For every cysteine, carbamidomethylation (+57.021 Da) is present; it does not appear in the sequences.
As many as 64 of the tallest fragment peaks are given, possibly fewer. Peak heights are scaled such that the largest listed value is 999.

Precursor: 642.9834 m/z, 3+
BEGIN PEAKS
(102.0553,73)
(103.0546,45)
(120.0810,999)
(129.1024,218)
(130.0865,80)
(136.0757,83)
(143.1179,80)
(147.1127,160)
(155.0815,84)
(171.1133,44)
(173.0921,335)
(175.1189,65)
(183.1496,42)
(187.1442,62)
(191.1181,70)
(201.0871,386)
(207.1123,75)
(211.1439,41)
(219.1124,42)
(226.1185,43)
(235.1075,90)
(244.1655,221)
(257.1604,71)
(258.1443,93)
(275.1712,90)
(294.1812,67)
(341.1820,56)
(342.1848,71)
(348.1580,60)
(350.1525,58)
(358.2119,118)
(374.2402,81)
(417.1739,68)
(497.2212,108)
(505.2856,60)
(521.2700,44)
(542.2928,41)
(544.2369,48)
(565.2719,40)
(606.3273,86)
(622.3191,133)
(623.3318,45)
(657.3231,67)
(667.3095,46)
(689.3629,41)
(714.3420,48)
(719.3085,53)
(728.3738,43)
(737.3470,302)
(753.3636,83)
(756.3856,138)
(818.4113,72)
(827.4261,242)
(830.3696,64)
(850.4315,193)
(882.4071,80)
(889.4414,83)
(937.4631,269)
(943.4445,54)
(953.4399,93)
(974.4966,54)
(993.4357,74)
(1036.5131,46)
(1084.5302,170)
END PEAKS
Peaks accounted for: {"147.1127": "y1", "275.1712": "y2", "374.2402": "y3", "505.2856": "y4", "606.3273": "y5", "753.3636": "y6", "882.4071": "y7", "953.4399": "y8", "171.1133": "b2", "756.3856": "b8", "827.4261": "b9", "974.4966": "b10", "129.1024": "y1-H2O", "130.0865": "y1-NH3", "257.1604": "y2-H2O", "689.3629": "y6-CH4SO", "818.4113": "y7-CH4SO", "889.4414": "y8-CH4SO", "1036.5131": "y9-CH4SO", "143.1179": "a2", "258.1443": "a3", "348.1580": "internal-FAE", "102.0553": "immonium E", "120.0810": "immonium F"}
Assignment: VADKGGDIAFAEM[Oxidation]TMVQK
How sure: low
Alternatives: VADKGGDIAFAEMTM[Oxidation]VQK (low)
Localization is not certain.
Protein match: Nitrogen fixation protein NifU (HCBAA847_0472, A0AAI8MLA6); Location: 230-247; Precursor neutral mass: 1925.928 Da

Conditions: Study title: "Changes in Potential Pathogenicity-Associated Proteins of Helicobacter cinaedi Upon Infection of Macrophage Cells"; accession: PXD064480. The analysed material came from Helicobacter cinaedi CCUG 18818 = ATCC BAA-847. Recorded for this sample: strain: ATCC BAA-847. Digested with trypsin. Analysis was carried out on Q Exactive HF.